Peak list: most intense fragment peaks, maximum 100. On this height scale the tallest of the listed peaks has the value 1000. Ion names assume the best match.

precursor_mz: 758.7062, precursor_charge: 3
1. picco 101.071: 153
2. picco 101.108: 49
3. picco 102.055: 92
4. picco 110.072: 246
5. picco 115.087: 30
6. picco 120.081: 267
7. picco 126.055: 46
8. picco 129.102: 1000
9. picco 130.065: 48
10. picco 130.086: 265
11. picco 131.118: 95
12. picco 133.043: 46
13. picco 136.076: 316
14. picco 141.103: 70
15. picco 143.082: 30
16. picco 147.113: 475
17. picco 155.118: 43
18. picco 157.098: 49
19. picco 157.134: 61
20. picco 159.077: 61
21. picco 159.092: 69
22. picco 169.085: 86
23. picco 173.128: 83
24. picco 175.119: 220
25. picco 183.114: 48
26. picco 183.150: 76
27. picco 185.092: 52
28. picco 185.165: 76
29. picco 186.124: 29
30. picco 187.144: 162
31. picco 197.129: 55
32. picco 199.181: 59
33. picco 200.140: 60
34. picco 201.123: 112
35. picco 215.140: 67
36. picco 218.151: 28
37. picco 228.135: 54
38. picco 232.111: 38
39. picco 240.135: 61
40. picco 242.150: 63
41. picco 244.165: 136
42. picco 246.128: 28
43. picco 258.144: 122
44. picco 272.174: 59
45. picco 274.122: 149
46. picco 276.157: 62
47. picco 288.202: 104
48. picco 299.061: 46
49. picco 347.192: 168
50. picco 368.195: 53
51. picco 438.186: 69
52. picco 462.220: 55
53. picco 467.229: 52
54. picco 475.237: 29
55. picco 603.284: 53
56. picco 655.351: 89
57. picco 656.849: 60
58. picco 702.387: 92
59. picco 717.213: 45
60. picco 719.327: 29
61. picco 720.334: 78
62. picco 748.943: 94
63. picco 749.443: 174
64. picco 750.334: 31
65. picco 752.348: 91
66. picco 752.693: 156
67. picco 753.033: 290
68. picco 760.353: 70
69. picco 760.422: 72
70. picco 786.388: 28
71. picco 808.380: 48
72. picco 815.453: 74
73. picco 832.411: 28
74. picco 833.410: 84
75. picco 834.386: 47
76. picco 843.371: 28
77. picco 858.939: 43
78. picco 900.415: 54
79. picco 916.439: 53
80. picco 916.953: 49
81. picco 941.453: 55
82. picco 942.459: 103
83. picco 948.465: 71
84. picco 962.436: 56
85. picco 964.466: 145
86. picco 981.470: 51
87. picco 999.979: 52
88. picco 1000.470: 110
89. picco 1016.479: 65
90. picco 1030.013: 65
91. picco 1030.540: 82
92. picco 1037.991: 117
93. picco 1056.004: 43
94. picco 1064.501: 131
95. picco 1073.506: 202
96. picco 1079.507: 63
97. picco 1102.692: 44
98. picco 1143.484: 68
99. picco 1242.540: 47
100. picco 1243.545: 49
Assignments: 147.113 = y1+, 276.157 = y2+, 347.192 = y3+, 462.220 = y4+, 962.436 = y8+, 858.939 = y14++, 916.439 = y15++, 1037.991 = y17++, 1073.506 = y18++, 200.140 = b2+, 656.849 = b11++, 964.466 = b16++, 999.979 = b17++, 1064.501 = b18++, 129.102 = y1-H2O+, 130.086 = y1-NH3+, 258.144 = y2-H2O+, 183.114 = b2-NH3+, 833.410 = b14-H2O++, 1056.004 = b18-NH3++, 101.108 = a1+, 752.693 = parent-H2O+++, 753.033 = parent-NH3+++, 102.055 = immonium E
Putative peptide: KANEDELKRLDEELEDAEK
Est. probability: 99%
Modified residues: none
Elemental formula: C94H156N26O39
Precursor error: -2.4 ppm
Explained intensity: 40%
Bonds covered: 9 of 18
From protein: 26S proteasome non-ATPase regulatory subunit 6 (PSMD6, Q15008)
Species: Homo sapiens
Measured neutral mass: 2273.097 Da
Residues the ladder does not order: N3-E4, E6-D11, E12-E15

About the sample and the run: In terms of species, the sample is from Homo sapiens. Sample conditions: strain: primary erythroid progenitor (CFU-E) cells; material: whole cell lysate; clinical group: healthy donor; treatment: unstimulated, growth factor deprived; method: label-free LC-MS/MS, Q Exactive. The peptides result from digestion with trypsin. Ions fragmented via HCD.